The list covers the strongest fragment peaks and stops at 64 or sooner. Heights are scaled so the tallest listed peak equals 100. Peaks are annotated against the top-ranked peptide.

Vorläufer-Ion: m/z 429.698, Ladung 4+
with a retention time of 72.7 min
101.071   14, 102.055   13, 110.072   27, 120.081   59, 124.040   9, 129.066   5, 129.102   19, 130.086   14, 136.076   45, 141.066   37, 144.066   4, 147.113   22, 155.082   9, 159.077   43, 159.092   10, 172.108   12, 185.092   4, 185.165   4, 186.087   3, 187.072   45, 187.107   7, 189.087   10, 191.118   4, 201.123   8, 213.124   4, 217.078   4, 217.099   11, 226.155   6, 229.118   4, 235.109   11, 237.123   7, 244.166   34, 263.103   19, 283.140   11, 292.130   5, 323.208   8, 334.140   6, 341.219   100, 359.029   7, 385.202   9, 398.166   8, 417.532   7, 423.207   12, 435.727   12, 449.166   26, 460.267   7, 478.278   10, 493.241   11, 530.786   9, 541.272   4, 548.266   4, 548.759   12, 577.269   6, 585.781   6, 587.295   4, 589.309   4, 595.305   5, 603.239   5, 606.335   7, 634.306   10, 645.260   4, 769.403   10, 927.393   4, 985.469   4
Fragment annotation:
| m/z | ion |
|---|---|
| 101.071 | Imm-Q |
| 102.055 | Imm-E |
| 110.072 | Imm-H |
| 120.081 | Imm-F |
| 129.102 | y1-H2O |
| 130.086 | y1-NH3 |
| 136.076 | Imm-Y |
| 147.113 | y1 |
| 155.082 | internal-PG |
| 159.077 | a2 |
| 186.087 | internal-GQ |
| 187.072 | b2 |
| 226.155 | y2-H2O |
| 235.109 | internal-FD-CO |
| 244.166 | y2 |
| 263.103 | internal-FD |
| 283.140 | internal-PGQ |
| 292.130 | internal-YQ |
| 323.208 | y3-H2O |
| 334.140 | b3 |
| 341.219 | y3 |
| 385.202 | y6++ |
| 398.166 | internal-DPGQ |
| 423.207 | y11+++ |
| 435.727 | y7++ |
| 449.166 | b4 |
| 460.267 | y4-H2O |
| 478.278 | y4 |
| 493.241 | y8++ |
| 548.266 | y9-H2O++ |
| 548.759 | y9-NH3++ |
| 577.269 | y10-NH3++ |
| 585.781 | y10++ |
| 589.309 | y5-NH3 |
| 603.239 | b6 |
| 606.335 | y5 |
| 634.306 | y11++ |
| 769.403 | y6 |
| 985.469 | y8 |
Likeliest peptide: GEFDPGQDTYQHPPK
P(correct): 99%
Modified residues: none
Matched intensity: 78%
Protein match: Aconitate hydratase, mitochondrial (ACO2, Q99798)
Taxon: Homo sapiens
Order not shown by the fragments: G1-E2

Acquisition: Taxon: Homo sapiens. Cleavage enzyme: trypsin. Fragmentation method: HCD.